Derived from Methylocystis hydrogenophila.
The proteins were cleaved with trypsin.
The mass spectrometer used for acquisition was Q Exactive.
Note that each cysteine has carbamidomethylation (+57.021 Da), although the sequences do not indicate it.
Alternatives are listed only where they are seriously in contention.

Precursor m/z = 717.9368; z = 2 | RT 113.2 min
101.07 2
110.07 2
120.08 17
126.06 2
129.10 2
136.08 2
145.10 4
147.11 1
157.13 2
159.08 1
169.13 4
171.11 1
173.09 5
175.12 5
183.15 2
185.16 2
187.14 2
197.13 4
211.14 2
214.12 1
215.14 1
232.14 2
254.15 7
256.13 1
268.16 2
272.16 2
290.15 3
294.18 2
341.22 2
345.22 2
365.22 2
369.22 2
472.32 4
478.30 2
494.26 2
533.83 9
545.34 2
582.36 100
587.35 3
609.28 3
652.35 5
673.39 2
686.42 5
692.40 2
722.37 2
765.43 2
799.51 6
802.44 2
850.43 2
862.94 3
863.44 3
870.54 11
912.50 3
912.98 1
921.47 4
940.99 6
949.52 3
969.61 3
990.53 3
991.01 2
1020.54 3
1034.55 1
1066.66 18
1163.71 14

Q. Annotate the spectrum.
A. 159.08 (b2), 169.13 (internal-PV-CO), 171.11 (internal-VA), 175.12 (y1), 183.15 (internal-LP-CO), 187.14 (internal-TL-CO), 197.13 (internal-PV), 211.14 (internal-LP), 215.14 (internal-TL), 254.15 (b3-H2O), 268.16 (internal-PVA), 272.16 (b3), 294.18 (internal-PPV), 341.22 (a4), 365.22 (internal-PPVA), 369.22 (b4), 472.32 (y4), 478.30 (internal-PPVAL), 533.83 (y10^2), 582.36 (y11^2), 587.35 (y5), 686.42 (y6), 799.51 (y7), 870.54 (y8), 969.61 (y9), 1066.66 (y10), 1163.71 (y11)

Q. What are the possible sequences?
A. GTLPPVALVDIIAR (99%)

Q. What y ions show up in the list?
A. y1, y4, y5, y6, y7, y8, y9, y10 and y11.